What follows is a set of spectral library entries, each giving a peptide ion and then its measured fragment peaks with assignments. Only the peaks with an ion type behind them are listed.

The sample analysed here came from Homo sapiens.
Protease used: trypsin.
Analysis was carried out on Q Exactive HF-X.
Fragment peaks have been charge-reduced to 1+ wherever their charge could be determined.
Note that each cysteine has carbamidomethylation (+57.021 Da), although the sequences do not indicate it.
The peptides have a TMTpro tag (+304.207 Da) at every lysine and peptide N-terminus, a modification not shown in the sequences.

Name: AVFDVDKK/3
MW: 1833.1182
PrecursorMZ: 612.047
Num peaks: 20
120.081 16 Imm-F
305.214 83 intact tag
348.257 23 a1+
376.252 100 b1+
447.325 11 a2+
451.320 73 y1+
475.321 55 b2+
499.829 6 y3++
622.389 18 b3+
737.417 82 b4+
808.491 6 a5+
836.483 14 b5+
883.623 47 y2+
951.512 51 b6+
998.650 13 y3+
1097.721 23 y4+
1359.816 13 y6+
1383.813 6 b7+
1458.882 10 y7+
1834.125 35 p+
Certainty: very high

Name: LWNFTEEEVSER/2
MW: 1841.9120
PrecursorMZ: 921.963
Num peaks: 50
112.087 7 Imm-R-NH3
120.081 13 Imm-F
157.108 4 y1-H2O+
158.093 11 y1-NH3+
159.092 7 Imm-W
175.119 92 y1+
189.087 3 int. SE-CO
217.082 8 int. SE
231.098 5 int. TE
241.082 4 int. EE-H2O
259.093 8 int. EE
287.135 5 y2-NH3+
301.130 7 int. WN
304.162 6 y2+
305.214 41 intact tag
358.161 3 int. EEV
360.140 5 int. TEE
370.125 3 int. EEE-H2O
374.167 11 y3-NH3+
388.135 3 int. EEE
390.304 45 a1+
391.194 13 y3+
418.299 81 b1+
448.198 3 int. WNF
473.235 3 y4-NH3+
489.183 3 int. TEEE
490.262 46 y4+
576.385 6 a2+
601.295 5 y5-H2O+
604.379 17 b2+
619.305 36 y5+
690.427 3 a3+
718.422 29 b3+
730.338 4 y6-H2O+
748.348 33 y6+
837.497 7 a4+
865.491 19 b4+
877.390 11 y7+
948.525 12 b5-H2O+
966.537 12 b5+
978.439 22 y8+
1095.581 11 b6+
1125.508 25 y9+
1222.521 12 y10-NH3+
1224.625 8 b7+
1239.550 34 y10+
1353.666 11 b8+
1407.612 7 y11-H2O+
1425.630 68 y11+
1842.921 100 p+
Certainty: very high